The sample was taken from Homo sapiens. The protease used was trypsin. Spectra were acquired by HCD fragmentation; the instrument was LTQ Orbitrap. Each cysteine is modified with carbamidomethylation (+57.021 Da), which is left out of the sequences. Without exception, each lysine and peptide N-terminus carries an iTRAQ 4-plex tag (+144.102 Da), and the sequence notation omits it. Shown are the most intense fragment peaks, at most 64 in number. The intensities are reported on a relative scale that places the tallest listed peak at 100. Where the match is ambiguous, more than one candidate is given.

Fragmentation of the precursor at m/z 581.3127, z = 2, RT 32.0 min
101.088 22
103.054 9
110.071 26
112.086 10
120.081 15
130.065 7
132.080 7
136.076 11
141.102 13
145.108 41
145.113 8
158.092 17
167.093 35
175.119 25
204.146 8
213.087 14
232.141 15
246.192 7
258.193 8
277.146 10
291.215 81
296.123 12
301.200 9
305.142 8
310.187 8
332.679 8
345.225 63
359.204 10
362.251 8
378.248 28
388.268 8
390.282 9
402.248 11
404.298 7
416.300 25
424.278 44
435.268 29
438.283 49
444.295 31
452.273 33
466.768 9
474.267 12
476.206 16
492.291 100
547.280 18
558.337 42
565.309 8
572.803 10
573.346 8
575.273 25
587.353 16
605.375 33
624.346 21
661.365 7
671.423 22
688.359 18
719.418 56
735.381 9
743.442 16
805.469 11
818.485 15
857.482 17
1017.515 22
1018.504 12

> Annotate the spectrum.
mz,ion
175.12,y1 +R
345.23,y3 +GI
474.27,y4 +E
587.35,y5 +L
743.44,y7 +GV
857.48,y8 +N
305.14,b1 +C
476.21,b3 +NG
575.27,b4 +V
688.36,b5 +L
158.09,y1-NH3
277.15,a1
547.28,a4
572.80,precursor-NH3²⁺
112.09,imm(R-NH3)
145.11,whole tag

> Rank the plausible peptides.
CNGVLEGIR (99%)

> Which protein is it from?
Myosin-2 (MYH2, Q9UKX2), residues 701 to 709; number of other genes with the same peptide: 12.

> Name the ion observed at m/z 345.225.
That's y3 at m/z 345.225, in other words the last 3 residues (GIR), charge 1+.

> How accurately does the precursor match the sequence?
Compared with the calculated m/z (581.3120), the error amounts to +1.3 ppm.

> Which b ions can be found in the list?
b1, b3, b4 and b5.